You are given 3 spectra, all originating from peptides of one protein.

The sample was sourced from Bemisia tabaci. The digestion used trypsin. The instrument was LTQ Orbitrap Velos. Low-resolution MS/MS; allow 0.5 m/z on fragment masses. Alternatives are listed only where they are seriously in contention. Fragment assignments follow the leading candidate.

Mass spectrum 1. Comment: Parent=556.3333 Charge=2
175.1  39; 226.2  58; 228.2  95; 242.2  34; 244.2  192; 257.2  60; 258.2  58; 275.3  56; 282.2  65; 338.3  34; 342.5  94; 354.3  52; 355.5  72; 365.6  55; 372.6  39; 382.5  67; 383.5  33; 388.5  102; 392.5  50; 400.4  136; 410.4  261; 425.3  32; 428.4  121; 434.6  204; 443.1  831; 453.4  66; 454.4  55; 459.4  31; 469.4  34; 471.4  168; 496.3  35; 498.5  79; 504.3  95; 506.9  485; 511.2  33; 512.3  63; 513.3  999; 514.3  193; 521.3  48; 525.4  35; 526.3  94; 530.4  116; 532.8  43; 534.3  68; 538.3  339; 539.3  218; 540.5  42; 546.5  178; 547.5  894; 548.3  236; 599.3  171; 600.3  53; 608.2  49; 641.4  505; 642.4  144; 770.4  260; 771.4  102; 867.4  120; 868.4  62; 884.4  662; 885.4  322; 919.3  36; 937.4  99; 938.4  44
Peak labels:
175.1  y(1) +R
513.3  y(4) +PLQ
257.2  y(4)^2
641.4  y(5) +K
770.4  y(6) +E
884.4  y(7) +N
443.1  y(7)^2
506.9  y(8)^2 +K
228.2  b(2) +VK
471.4  b(4) +NE
599.3  b(5) +K
937.4  b(8) +PLQ
496.3  y(4)-NH3
867.4  y(7)-NH3
453.4  b(4)-H2O
547.5  precursor-H2O^2
514.3  y(4) isotope
600.3  b(5) isotope
642.4  y(5) isotope
771.4  y(6) isotope
868.4  y(7)-NH3 isotope
885.4  y(7) isotope
938.4  b(8) isotope
Leading candidate: VKNEKPLQR
Confidence in the match: very strong

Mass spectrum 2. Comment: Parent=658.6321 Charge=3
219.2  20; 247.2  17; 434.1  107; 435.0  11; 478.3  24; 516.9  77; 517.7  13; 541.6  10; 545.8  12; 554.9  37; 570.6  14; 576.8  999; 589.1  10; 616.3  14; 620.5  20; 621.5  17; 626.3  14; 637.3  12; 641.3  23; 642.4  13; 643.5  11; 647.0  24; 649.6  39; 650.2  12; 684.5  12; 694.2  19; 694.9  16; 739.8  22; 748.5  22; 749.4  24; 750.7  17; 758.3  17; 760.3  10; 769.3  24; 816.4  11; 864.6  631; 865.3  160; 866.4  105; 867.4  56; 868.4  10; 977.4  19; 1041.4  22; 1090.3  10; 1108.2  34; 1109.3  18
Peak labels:
478.3  y(4)
769.3  y(6) +YQ
866.4  y(7) +P
434.1  y(7)^2
864.6  y(14)^2
576.8  y(14)^3
977.4  b(8)
554.9  b(9)^2 +M
739.8  b(12)-H2O^2
219.2  a(2)
867.4  y(7) isotope
Leading candidate: DMPDQFKDMPYQPFSK
Confidence in the match: very strong

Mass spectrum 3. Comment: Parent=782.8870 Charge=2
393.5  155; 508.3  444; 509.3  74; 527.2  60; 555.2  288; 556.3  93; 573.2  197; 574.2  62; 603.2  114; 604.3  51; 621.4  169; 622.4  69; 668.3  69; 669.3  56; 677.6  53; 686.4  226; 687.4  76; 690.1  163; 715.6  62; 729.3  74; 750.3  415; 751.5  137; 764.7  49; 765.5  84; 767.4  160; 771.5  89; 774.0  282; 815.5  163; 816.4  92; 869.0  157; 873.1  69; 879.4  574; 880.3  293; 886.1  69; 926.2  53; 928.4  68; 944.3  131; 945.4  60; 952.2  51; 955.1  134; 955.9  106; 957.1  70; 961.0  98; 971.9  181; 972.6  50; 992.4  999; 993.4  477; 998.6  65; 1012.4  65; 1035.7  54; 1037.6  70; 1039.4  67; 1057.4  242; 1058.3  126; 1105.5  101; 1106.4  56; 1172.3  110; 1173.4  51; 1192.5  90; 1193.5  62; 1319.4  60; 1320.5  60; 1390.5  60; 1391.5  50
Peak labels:
508.3  y(4)
621.4  y(5) +I
750.3  y(6) +E
879.4  y(7) +E
992.4  y(8) +I
1105.5  y(9) +I
1192.5  y(10) +S
690.1  y(11)^2 +W
573.2  b(5)
686.4  b(6) +I
815.5  b(7) +E
944.3  b(8) +E
1057.4  b(9) +I
1172.3  b(10) +D
1319.4  b(11) +F
1390.5  b(12) +A
603.2  y(5)-H2O
555.2  b(5)-H2O
668.3  b(6)-H2O
1039.4  b(9)-H2O
774.0  precursor-H2O^2
509.3  y(4) isotope
556.3  b(5)-H2O isotope
574.2  b(5) isotope
622.4  y(5) isotope
687.4  b(6) isotope
751.5  y(6) isotope
816.4  b(7) isotope
880.3  y(7) isotope
945.4  b(8) isotope
993.4  y(8) isotope
1058.3  b(9) isotope
1106.4  y(9) isotope
1173.4  b(10) isotope
1193.5  y(10) isotope
1320.5  b(11) isotope
1391.5  b(12) isotope
Leading candidate: ADWSIIEEIDFAR
Confidence in the match: very strong

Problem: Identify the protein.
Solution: Eukaryotic translation initiation factor 3 subunit D (BEMITA_LOCUS4364, A0A9P0C7N5).

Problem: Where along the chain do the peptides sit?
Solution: DMPDQFKDMPYQPFSK (28-43), ADWSIIEEIDFAR (175-187), VKNEKPLQR (220-228).

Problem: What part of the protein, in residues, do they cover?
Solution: 7%, that is 38 of 555 residues.